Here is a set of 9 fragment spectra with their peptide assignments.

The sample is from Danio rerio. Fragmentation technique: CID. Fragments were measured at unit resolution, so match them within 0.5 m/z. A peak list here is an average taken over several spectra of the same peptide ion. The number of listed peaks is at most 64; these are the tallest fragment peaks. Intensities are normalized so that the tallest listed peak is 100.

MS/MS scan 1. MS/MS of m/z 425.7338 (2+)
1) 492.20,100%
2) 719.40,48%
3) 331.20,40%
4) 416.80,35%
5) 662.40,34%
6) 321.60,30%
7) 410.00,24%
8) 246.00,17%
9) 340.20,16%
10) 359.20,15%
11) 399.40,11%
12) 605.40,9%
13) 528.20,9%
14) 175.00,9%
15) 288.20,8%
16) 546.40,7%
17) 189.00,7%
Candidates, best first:
1. MGGLGFIR (very high)
Assigned peaks: y1 (175.00) | b2 (189.00) | b3 (246.00) | y2 (288.20) | b4 (359.20) | parent-H2O²⁺ (416.80) | y4 (492.20) | y5 (605.40) | y6 (662.40) | y7 (719.40)

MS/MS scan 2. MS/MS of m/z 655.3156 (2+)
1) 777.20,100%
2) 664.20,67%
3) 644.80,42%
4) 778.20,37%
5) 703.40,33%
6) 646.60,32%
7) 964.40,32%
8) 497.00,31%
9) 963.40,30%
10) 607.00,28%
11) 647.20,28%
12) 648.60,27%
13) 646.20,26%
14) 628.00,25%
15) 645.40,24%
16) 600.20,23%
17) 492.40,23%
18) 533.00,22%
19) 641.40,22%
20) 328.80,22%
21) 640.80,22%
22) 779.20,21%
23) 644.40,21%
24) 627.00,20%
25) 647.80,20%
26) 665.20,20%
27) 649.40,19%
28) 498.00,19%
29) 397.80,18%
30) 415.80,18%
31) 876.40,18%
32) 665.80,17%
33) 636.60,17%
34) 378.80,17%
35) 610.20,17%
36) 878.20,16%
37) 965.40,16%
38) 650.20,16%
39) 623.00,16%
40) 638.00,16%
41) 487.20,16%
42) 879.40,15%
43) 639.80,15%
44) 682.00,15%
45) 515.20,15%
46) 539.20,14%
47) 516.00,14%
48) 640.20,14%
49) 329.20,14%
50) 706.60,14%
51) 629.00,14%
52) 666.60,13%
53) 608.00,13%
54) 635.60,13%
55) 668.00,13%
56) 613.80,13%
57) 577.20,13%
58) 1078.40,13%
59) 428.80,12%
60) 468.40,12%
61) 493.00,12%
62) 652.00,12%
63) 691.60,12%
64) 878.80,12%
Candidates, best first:
1. C(+57.02)SVSVIGDIM(+15.99)GR (very high)
Assigned peaks: b5-H2O (515.20) | b5 (533.00) | y5 (607.00) | y5 iso1 (608.00) | parent-H2O²⁺ (646.60) | y6 (664.20) | y6 iso1 (665.20) | b7 (703.40) | y7 (777.20) | y7 iso1 (778.20) | y8 (876.40) | y9 (963.40) | b10 (1078.40)

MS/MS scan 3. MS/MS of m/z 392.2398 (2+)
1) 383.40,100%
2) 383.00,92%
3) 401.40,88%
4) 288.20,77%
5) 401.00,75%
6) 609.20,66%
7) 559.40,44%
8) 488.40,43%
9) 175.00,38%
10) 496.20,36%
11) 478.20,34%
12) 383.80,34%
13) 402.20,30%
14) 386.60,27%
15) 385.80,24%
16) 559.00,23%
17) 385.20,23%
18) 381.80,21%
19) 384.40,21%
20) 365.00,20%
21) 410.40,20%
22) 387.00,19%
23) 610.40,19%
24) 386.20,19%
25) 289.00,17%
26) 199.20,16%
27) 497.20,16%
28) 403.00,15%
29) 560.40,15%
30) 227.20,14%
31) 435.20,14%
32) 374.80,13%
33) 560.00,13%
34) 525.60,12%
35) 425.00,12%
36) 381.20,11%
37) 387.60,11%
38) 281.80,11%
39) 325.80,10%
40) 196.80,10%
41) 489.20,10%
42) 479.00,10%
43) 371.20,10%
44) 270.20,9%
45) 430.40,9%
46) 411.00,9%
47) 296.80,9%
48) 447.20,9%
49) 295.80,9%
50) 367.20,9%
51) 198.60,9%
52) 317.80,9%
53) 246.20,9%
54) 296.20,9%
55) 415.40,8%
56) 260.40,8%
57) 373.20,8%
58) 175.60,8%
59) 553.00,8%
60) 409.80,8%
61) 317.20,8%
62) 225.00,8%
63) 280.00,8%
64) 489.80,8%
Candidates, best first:
1. E(-18.01)IASLIR (high)
Assigned peaks: y1 (175.00) | b2 (225.00) | y5²⁺ (280.00) | y2 (288.20) | b3 (296.20) | parent-H2O²⁺ (383.40) | y3 (401.40) | y3 iso1 (402.20) | b5-H2O (478.20) | y4 (488.40) | y4 iso1 (489.20) | b5 (496.20) | b5 iso1 (497.20) | y5 (559.40) | b6 (609.20)

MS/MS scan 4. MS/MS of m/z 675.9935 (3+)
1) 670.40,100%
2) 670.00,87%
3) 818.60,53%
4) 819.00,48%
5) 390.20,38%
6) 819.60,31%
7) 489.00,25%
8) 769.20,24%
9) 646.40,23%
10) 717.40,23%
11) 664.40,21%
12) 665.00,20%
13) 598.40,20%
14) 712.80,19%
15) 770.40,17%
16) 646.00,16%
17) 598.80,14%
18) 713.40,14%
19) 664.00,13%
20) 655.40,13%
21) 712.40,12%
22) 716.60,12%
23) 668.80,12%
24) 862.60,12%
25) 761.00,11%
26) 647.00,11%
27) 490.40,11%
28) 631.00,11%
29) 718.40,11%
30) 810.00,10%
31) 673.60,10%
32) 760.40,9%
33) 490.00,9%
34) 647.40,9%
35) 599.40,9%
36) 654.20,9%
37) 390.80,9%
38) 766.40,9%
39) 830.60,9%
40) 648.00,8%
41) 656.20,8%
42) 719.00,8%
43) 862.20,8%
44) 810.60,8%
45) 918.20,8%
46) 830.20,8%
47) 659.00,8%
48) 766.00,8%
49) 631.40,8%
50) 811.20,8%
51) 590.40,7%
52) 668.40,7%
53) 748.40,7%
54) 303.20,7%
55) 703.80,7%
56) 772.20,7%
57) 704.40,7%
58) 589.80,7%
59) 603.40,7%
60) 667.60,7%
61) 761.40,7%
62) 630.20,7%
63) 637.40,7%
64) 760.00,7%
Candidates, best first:
1. LNTNC(+57.02)YSQNTLDLVSQR (high)
Assigned peaks: y2 (303.20) | y3 (390.20) | b10-H2O²⁺ (589.80) | b10²⁺ (598.80) | b5 (603.40) | y11²⁺ (631.00) | b11²⁺ (655.40) | parent-H2O³⁺ (670.40) | y12²⁺ (712.40) | y6 (717.40) | y6 iso1 (718.40) | b6-H2O (748.40) | b6 (766.40) | b14²⁺ (818.60) | y7 (830.60) | b15²⁺ (862.60)

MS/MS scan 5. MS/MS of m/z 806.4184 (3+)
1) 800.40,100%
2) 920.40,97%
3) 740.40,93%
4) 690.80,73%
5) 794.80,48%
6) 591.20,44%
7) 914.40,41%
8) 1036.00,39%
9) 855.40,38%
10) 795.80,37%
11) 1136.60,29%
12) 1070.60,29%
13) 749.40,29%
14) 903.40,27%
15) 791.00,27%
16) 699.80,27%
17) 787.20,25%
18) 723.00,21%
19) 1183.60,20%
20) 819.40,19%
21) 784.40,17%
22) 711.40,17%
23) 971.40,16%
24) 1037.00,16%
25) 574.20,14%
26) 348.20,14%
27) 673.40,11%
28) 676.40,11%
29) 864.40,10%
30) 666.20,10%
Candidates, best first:
1. LPKTATETEVLQSVTEVNENSK (high)
Assigned peaks: y3 (348.20) | y5-NH3 (574.20) | y5 (591.20) | b13-H2O²⁺ (690.80) | b13²⁺ (699.80) | b14-H2O²⁺ (740.40) | b14²⁺ (749.40) | b15-H2O²⁺ (791.00) | y7 (819.40) | b16-H2O²⁺ (855.40) | b16²⁺ (864.40) | y16²⁺ or y8-NH3 (903.40) | b17²⁺ (914.40) | y8 (920.40) | b9 (971.40) | b19²⁺ (1036.00) | b10 (1070.60) | b11 (1183.60)

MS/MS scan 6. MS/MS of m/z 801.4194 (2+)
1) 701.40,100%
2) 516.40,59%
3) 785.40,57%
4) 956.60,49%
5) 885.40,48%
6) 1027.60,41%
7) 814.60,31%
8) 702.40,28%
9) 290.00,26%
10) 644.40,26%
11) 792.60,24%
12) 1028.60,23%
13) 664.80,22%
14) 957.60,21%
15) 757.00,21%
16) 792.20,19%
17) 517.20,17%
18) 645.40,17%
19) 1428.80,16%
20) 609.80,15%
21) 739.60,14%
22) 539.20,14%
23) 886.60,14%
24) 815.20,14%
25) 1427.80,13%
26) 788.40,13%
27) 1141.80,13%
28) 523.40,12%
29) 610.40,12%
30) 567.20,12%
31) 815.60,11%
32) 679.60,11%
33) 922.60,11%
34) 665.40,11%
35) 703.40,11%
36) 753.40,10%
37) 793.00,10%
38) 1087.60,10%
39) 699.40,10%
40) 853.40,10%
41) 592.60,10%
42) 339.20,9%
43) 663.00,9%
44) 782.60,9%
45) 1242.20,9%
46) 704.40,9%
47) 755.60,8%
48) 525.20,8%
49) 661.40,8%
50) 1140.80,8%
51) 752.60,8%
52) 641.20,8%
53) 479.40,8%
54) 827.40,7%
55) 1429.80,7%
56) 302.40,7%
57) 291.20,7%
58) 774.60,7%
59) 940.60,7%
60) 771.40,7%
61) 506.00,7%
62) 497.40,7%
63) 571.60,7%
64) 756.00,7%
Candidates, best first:
1. LC(+57.02)STLAAALGKPEDR (very high)
Assigned peaks: y4 (516.40) | b12²⁺ (592.60) | y5 (644.40) | b7-H2O (699.40) | y6 (701.40) | y6 iso1 (702.40) | b8-NH3 (771.40) | b8 (788.40) | parent-H2O²⁺ (792.60) | y7 (814.60) | y8 (885.40) | y8 iso1 (886.60) | b10-H2O (940.60) | y9 (956.60) | y9 iso1 (957.60) | y10 (1027.60) | y10 iso1 (1028.60) | y11 (1140.80) | b14 (1427.80)

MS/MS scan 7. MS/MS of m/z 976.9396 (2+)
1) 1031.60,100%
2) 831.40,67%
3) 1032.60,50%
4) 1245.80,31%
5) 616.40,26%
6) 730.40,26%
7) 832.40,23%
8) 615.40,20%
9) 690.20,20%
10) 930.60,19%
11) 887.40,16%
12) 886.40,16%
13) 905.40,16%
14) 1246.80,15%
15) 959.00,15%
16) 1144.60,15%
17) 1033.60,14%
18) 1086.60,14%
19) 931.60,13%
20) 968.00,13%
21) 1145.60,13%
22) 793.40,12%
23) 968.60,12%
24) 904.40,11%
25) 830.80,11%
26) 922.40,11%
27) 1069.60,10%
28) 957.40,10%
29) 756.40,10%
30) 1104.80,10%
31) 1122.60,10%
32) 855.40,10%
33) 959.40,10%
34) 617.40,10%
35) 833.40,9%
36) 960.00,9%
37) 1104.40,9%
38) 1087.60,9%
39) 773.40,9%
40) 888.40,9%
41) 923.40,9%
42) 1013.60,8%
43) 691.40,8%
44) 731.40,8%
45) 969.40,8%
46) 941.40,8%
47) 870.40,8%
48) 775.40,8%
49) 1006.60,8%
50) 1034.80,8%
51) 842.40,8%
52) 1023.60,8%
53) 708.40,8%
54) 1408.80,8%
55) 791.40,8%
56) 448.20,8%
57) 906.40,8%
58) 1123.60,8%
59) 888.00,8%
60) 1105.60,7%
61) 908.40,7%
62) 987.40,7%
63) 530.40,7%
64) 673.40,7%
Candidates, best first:
1. EDEGNYTITVTNPAGEDK (very high)
Assigned peaks: y4 (448.20) | y6 (616.40) | y6 iso1 (617.40) | b6-H2O (690.20) | b6 (708.40) | y7 (730.40) | y7 iso1 (731.40) | b7-H2O (791.40) | y8 (831.40) | y8 iso1 (832.40) | b8-H2O (904.40) | b8-NH3 (905.40) | b8-NH3 iso1 (906.40) | b8 (922.40) | y9 (930.60) | y9 iso1 (931.60) | parent-H2O²⁺ (968.00) | b9-NH3 (1006.60) | y10-H2O (1013.60) | b9 (1023.60) | y10 (1031.60) | y10 iso1 (1032.60) | b10 (1122.60) | b10 iso1 (1123.60) | y11 (1144.60) | y11 iso1 (1145.60) | y12 (1245.80) | y12 iso1 (1246.80) | y13 (1408.80)

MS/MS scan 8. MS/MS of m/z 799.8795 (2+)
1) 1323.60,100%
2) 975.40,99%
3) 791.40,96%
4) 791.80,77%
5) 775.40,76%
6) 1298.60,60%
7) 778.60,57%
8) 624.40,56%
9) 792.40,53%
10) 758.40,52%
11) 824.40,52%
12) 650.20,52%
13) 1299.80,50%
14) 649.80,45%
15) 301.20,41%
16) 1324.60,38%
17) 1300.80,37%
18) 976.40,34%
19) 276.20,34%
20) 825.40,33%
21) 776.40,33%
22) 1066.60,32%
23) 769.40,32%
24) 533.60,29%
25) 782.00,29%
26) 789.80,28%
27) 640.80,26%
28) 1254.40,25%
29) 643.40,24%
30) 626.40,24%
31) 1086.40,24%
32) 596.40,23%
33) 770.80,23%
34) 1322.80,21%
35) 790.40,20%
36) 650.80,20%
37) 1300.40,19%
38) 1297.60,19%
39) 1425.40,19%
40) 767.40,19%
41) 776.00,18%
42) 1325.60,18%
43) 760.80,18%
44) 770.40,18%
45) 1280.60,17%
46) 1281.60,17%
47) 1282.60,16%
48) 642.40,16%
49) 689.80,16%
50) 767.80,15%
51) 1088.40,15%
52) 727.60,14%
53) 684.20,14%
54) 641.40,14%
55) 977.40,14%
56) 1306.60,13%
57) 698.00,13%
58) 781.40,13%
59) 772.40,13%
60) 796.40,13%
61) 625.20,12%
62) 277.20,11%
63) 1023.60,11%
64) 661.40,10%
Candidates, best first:
1. GSRPPEAENQQETR (very high)
Assigned peaks: y2 (276.20) | b3 (301.20) | a6 (596.40) | b6 (624.40) | y5-H2O (643.40) | y11²⁺ (649.80) | y5 (661.40) | y6-NH3 (758.40) | y6 (775.40) | a8 (796.40) | b8 (824.40) | b8 iso1 (825.40) | y8 (975.40) | y8 iso1 (976.40) | b10 (1066.60) | y11-H2O (1280.60) | y11 (1298.60) | b12-NH3 (1306.60) | b12 (1323.60) | b12 iso1 (1324.60)

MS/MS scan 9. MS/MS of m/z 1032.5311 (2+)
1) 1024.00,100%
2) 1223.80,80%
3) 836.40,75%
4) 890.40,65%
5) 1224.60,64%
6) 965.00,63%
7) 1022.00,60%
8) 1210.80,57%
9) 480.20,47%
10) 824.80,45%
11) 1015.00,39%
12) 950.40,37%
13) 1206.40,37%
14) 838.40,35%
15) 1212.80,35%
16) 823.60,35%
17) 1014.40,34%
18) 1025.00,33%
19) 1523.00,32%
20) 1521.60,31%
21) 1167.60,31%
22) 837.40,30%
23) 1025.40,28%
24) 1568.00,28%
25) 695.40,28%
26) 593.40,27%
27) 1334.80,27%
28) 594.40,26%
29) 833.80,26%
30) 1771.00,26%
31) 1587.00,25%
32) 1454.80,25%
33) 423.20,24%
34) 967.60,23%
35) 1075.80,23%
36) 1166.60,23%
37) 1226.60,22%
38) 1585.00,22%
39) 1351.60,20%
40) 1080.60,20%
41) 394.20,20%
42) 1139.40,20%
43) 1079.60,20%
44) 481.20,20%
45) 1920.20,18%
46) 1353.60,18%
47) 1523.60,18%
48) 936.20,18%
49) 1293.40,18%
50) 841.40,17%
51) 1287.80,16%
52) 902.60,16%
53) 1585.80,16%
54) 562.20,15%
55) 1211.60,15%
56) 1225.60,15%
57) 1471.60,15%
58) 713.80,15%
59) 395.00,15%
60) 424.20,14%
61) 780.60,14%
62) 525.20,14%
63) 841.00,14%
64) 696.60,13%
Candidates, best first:
1. ISAATVAVQGSGWGWLGFEK (high)
Assigned peaks: y3 (423.20) | y4 (480.20) | y4 iso1 (481.20) | b6-H2O (525.20) | y5 (593.40) | b8-H2O (695.40) | b8-H2O iso1 (696.60) | y7 (836.40) | y7 iso1 (837.40) | b9 (841.40) | b12-NH3 (1025.40) | y9 (1079.60) | y10 (1166.60) | y11 (1223.80) | y12 (1351.60) | b15-NH3 (1454.80) | b15 (1471.60) | y14 (1521.60) | b16 (1585.00) | b16 iso1 (1585.80) | b18-H2O (1771.00)